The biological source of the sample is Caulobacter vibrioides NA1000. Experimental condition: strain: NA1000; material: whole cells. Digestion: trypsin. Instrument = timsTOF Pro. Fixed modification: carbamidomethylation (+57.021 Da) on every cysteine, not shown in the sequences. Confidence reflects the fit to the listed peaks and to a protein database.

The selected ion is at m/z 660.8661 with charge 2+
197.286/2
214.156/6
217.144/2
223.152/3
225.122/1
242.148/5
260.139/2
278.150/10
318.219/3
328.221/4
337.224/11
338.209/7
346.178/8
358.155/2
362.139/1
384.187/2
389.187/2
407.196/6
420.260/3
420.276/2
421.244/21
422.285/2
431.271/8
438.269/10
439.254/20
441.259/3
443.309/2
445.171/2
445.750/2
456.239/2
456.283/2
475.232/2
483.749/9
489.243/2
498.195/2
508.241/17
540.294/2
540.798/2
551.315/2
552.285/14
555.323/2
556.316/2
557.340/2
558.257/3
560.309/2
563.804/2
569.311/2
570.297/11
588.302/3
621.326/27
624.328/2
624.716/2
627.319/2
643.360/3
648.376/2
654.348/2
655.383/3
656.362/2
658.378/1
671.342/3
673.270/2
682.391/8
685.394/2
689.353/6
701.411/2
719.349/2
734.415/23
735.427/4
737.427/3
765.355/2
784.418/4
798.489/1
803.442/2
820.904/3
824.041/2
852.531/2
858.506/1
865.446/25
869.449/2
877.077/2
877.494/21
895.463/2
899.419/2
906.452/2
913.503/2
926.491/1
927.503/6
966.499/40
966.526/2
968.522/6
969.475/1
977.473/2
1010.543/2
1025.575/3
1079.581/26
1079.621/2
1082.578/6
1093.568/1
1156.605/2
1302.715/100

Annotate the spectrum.
y2 (278.150), y3 (407.196), y4 (508.241), y5 (621.326), y6 (734.415), y7 (865.446), y8 (966.499), y8^2+ (483.749), y9 (1079.581), y9^2+ (540.294), b2 (242.148), b4 (456.283), y3-H2O (389.187), y8-NH3^2+ (475.232), b2-NH3 (225.122), b3-H2O (337.224), b3-NH3 (338.209), b4-H2O (438.269), b4-NH3 (439.254), b5-H2O (569.311), b5-NH3 (570.297), b6-H2O (682.391), b9-H2O (1025.575), b10-H2O (1156.605), a2 (214.156), int(IIT) (328.221), int(ITM) (346.178), int(TEM) (362.139)

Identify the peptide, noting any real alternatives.
#1 QIITMLLTEMK 0.99

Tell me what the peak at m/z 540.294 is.
mz=540.294; ion=y9^2+; description=the last 9 residues (ITMLLTEMK), charge 2+

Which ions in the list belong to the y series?
y2, y3, y4, y5, y6, y7, y8 and y9.